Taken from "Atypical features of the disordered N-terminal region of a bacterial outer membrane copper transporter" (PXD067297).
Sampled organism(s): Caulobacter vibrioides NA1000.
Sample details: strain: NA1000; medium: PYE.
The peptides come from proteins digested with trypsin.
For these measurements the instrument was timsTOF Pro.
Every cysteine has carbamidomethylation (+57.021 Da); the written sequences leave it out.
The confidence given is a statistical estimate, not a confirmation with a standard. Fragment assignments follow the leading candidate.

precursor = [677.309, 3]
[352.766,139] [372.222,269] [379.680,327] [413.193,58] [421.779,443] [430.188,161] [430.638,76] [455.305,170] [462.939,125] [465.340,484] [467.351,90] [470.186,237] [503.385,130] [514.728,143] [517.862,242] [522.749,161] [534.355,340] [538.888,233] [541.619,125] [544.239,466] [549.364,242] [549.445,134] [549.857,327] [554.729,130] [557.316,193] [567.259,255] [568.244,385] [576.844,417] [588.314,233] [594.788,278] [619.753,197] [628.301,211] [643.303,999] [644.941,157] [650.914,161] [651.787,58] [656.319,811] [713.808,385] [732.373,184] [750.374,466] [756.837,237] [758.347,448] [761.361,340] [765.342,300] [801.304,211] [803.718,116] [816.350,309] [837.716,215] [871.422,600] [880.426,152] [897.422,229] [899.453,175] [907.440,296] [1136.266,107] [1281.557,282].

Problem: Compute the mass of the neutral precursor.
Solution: It is 2028.905 Da, since (m/z − 1.00728) × 3 gives that value.

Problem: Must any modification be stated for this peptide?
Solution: Yes. Modification entry: oxidation on M10.

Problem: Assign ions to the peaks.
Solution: 372.222 = y3; 750.374 = y6; 522.749 = y8++; 544.239 = b5; 643.303 = b6; 758.347 = b7; 379.680 = b7++; 871.422 = b8; 567.259 = b10++; 732.373 = y6-H2O; 880.426 = y7-NH3; 713.808 = b12-NH3++; 756.837 = b13-H2O++

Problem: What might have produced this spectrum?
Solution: RNTDGVDLDM[Oxidation]FYSQPQK
How sure: 99%

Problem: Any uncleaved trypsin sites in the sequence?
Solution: The chain stayed uncut after R1, which makes 1.

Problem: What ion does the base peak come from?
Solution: At m/z 643.303: b6, corresponding to the first 6 residues (RNTDGV), charge 1+.

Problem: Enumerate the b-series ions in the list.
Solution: b5, b6, b7, b8 and b10.